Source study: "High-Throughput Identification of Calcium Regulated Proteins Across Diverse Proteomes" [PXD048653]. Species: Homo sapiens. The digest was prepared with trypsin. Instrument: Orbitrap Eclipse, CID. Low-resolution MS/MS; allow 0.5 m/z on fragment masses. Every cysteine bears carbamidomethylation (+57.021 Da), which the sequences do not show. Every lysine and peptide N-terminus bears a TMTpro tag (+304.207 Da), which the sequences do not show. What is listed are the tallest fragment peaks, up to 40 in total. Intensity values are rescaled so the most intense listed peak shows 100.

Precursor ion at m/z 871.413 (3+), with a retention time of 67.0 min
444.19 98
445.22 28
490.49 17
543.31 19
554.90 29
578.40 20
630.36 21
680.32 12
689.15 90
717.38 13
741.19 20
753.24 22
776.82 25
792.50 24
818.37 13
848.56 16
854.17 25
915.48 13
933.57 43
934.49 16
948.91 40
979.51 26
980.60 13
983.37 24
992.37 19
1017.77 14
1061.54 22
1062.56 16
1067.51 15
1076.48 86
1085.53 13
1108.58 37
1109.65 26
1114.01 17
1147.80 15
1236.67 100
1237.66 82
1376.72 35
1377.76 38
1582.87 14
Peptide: EESSELEQPFAQDTSSVGPDR
Confidence: 99%
Elemental formula: C103[13C]7H171N27[15N]2O44; Calculated monoisotopic mass: 2611.2210 Da; Share of listed intensity explained: 78%; Bond coverage: 12 of 20; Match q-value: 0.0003; Neutral mass: 2611.217 Da
Fragment assignments: 444.19 y4; 445.22 y4 13C; 490.49 b6^2; 543.31 y5; 554.90 b7^2; 630.36 y6; 680.32 y13-17^2 or y13-18^2; 689.15 y13^2; 717.38 y7; 741.19 b10^2; 753.24 y14^2; 776.82 b11^2; 818.37 y8; 915.48 y9-18; 933.57 y9; 934.49 y9 13C; 948.91 b14^2; 979.51 b6; 980.60 b6 13C; 992.37 b15^2; 1061.54 y10; 1062.56 y10 13C; 1108.58 b7; 1109.65 b7 13C; 1114.01 b18^2; 1236.67 b8; 1237.66 b8 13C; 1376.72 y13; 1377.76 y13 13C